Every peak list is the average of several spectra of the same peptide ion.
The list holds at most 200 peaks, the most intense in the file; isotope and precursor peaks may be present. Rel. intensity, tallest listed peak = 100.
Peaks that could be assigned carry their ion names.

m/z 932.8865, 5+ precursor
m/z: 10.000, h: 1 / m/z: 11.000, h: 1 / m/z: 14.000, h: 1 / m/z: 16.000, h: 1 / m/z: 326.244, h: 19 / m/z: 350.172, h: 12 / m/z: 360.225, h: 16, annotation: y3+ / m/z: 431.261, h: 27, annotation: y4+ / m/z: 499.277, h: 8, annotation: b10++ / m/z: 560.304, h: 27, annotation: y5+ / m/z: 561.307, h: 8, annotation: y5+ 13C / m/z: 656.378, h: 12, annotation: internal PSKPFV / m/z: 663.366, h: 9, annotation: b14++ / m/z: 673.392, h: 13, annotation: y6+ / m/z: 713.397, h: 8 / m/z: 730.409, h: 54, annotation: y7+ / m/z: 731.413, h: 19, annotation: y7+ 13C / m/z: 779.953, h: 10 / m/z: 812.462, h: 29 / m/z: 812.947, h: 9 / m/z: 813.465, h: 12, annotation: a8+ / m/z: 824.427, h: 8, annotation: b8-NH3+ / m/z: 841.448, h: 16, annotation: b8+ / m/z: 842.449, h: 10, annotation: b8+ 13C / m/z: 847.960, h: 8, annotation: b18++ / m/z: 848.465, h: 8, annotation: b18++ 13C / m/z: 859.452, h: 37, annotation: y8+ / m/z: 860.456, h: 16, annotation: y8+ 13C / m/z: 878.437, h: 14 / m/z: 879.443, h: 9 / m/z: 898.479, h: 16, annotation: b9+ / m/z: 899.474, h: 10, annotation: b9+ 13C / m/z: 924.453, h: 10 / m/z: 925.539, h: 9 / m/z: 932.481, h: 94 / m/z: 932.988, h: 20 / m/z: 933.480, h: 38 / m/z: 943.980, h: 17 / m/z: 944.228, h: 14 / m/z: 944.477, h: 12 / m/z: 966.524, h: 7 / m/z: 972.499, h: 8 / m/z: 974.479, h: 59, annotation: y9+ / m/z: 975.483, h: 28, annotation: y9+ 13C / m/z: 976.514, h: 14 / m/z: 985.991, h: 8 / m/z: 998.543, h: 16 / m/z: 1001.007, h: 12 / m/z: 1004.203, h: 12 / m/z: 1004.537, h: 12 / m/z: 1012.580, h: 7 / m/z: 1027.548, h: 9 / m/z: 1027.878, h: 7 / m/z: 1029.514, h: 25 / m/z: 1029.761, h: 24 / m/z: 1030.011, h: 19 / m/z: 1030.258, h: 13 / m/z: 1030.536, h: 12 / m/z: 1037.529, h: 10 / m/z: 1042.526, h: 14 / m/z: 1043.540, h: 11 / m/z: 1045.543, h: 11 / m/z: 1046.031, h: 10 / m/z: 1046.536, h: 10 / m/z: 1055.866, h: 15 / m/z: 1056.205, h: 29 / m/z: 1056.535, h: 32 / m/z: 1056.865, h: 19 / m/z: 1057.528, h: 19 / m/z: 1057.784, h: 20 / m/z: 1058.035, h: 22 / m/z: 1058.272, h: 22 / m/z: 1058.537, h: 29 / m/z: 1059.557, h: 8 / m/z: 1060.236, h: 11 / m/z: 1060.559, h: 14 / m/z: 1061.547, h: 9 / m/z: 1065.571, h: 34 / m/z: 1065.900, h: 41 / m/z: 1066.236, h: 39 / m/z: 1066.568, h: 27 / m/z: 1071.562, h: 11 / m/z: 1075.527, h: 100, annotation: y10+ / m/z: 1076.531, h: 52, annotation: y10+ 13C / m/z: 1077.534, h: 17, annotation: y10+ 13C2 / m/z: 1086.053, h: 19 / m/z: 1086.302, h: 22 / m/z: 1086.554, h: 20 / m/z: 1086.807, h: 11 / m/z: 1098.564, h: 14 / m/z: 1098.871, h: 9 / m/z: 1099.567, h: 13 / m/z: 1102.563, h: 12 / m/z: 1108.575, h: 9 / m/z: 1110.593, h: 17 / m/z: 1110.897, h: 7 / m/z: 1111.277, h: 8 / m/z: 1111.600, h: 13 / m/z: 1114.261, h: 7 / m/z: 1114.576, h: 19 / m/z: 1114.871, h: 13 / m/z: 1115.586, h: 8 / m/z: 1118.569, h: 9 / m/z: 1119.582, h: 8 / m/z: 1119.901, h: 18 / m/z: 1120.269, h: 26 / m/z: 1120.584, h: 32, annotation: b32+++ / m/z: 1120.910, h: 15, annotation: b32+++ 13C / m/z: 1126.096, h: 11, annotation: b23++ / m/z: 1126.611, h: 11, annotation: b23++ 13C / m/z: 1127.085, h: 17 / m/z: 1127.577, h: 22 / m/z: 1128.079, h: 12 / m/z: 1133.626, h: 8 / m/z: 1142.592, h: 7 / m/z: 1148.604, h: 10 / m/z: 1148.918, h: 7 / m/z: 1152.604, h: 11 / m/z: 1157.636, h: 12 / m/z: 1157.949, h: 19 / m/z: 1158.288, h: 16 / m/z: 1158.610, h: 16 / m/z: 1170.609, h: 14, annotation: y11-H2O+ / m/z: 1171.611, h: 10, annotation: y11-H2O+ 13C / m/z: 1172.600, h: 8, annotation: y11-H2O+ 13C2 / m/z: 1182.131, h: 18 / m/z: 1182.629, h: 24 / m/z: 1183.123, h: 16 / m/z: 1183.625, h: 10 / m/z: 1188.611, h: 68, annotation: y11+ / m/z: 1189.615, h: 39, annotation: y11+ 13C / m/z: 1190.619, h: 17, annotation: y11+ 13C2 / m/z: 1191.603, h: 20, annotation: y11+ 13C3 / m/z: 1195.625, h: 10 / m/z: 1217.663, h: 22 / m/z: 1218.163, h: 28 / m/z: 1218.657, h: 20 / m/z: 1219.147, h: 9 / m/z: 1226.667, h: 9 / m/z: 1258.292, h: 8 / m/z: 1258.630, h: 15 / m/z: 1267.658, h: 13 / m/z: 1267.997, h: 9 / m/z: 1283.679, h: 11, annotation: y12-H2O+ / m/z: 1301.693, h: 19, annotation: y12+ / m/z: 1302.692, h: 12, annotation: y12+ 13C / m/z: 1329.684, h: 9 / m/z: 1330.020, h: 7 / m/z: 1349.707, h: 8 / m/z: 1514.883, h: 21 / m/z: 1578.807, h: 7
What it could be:
1. GQPSKPFVGVLSAGINAASPN[+0.9840]KELAKEFLEN[+0.9840]YLLTDEGLEAVNK, uncertain
2. GQPSKPFVGVLSAGIN[+0.9840]AASPN[+0.9840]KELAKEFLENYLLTDEGLEAVNK, outside chance
3. GQPSKPFVGVLSAGIN[+0.9840]AASPNKELAKEFLEN[+0.9840]YLLTDEGLEAVNK, outside chance
The site of the modification is ambiguous.
Source protein: Maltose/maltodextrin-binding periplasmic protein (malE, P0AEX9)
Position in protein: 278-321

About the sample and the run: The sample under study is from Escherichia coli. The experiment used HCD for fragmentation.